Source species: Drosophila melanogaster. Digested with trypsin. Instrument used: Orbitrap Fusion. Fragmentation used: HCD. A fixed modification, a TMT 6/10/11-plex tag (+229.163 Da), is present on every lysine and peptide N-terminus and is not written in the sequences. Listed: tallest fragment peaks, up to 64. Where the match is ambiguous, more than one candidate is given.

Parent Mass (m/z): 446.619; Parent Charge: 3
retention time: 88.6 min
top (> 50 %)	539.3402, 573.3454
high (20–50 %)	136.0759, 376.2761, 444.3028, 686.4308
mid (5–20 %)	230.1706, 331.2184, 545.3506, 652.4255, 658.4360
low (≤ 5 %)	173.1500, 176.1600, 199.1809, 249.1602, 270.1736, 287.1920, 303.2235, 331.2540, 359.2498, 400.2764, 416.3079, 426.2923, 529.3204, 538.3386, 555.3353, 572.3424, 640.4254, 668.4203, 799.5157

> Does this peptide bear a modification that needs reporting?
No, none to report.

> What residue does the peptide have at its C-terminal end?
That is lysine (K).

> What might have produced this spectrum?
TLELLYK
Probability correct: 99%

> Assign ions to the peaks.
- immonium Y, 136.0759
- cleaved tag, 230.1706
- y2²⁺, 270.1736
- a1, 303.2235
- b1, 331.2184
- y1-NH3, 359.2498
- y1, 376.2761
- a2, 416.3079
- b2-H2O, 426.2923
- b2, 444.3028
- y2, 539.3402
- a3, 545.3506
- b3-H2O, 555.3353
- b3, 573.3454
- y3, 652.4255
- a4, 658.4360
- b4-H2O, 668.4203
- b4, 686.4308
- b5, 799.5157

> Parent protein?
Phosphate carrier protein, mitochondrial (Mpcp1, Q7JUS9), residues 251 to 257.